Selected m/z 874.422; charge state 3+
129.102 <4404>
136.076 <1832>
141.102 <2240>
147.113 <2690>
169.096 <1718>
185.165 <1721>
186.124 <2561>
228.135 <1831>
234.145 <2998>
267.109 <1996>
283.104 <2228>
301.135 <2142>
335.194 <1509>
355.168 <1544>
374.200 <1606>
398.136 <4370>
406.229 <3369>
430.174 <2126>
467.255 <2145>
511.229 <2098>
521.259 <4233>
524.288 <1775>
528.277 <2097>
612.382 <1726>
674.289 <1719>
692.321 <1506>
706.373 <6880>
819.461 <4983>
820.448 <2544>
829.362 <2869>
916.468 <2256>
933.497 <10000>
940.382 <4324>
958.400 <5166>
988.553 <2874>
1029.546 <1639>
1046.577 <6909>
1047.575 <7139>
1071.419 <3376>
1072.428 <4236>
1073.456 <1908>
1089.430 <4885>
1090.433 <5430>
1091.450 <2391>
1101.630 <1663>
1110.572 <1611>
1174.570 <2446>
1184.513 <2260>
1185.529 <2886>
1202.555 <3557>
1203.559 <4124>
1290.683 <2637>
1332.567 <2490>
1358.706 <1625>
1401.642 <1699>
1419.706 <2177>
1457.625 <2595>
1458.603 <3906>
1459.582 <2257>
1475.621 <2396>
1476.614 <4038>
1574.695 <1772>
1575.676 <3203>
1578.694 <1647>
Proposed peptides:
  EGNDLYHEMIESGVINLK(+58.01)DATSK (0.75)
Peaks accounted for: {"129.10": "y(1)-H2O", "136.08": "immonium Y", "147.11": "y(1)", "228.14": "internal IN", "234.15": "y(2)", "267.11": "internal HE", "283.10": "b(3)-H2O", "335.19": "y(3)", "398.14": "b(4)-H2O", "406.23": "y(4)", "430.17": "internal YHE", "521.26": "y(5)", "524.29": "y(9)^2", "674.29": "b(6)-H2O", "820.45": "y(7)", "829.36": "b(7)", "916.47": "y(8)-H2O", "940.38": "b(8)-H2O", "958.40": "b(8)", "1029.55": "y(9)-H2O", "1047.58": "y(9)", "1071.42": "b(9)-H2O", "1072.43": "b(9)-H2O iso1", "1089.43": "b(9)", "1090.43": "b(9) iso1", "1184.51": "b(10)-H2O", "1185.53": "b(21)-H2O^2", "1290.68": "y(12)", "1419.71": "y(13)", "1457.63": "b(13)-H2O", "1458.60": "b(13)-NH3", "1475.62": "b(13)", "1476.61": "b(13) iso1", "1574.70": "b(14)"}

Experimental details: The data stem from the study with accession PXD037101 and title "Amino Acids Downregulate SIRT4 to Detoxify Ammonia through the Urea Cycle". Species: Mus musculus. Conditions of this sample: material: liver; extract: carbamyl-lysine peptide immunoenrichment. Peptides were produced with trypsin as the protease. Spectra were acquired by HCD fragmentation; the instrument was Orbitrap Fusion Lumos.